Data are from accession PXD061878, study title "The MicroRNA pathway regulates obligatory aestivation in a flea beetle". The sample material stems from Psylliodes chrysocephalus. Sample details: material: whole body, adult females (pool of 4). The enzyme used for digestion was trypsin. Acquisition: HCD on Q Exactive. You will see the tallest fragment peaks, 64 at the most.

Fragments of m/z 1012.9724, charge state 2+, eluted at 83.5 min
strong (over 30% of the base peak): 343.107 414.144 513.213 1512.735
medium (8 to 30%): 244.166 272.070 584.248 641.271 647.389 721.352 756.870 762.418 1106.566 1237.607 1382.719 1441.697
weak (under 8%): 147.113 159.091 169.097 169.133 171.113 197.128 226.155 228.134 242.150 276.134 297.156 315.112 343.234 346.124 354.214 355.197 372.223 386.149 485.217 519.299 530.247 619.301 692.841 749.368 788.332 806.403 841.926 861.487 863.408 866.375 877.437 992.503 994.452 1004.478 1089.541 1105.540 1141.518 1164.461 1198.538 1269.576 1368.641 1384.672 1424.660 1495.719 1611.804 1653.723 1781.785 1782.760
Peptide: C[+39.9949]GAAAVAGFMNMVDKFQPK
Confidence in the match: likely
Neutral mass: 2023.930 Da
Annotation:
- 414.144: b5
- 343.107: b4
- 513.213: b6
- 1512.735: y13
- 244.166: y2
- 1441.697: y12
- 647.389: y5
- 1237.607: y10
- 584.248: b7
- 756.870: y13²⁺
- 641.271: b8
- 272.070: b3
- 1106.566: y9
- 762.418: y6
- 721.352: y12²⁺
- 806.403: y14²⁺
- 1611.804: y14
- 315.112: a4
- 485.217: a6
- 1384.672: y11
- 861.487: y7
- 1781.785: b17
- 226.155: y2-H2O
- 355.197: y3-NH3
- 147.113: y1
- 841.926: y15²⁺
- 1164.461: b12
- 1495.719: y13-NH3
- 354.214: y3-H2O
- 372.223: y3
- 242.150: int AAV
- 619.301: y10²⁺
- 692.841: y11²⁺
- 386.149: a5
- 1424.660: y12-NH3
- 276.134: int FQ
- 171.113: int AV
- 877.437: y16²⁺
- 228.134: int VAG
- 1653.723: b16
- 1089.541: y9-NH3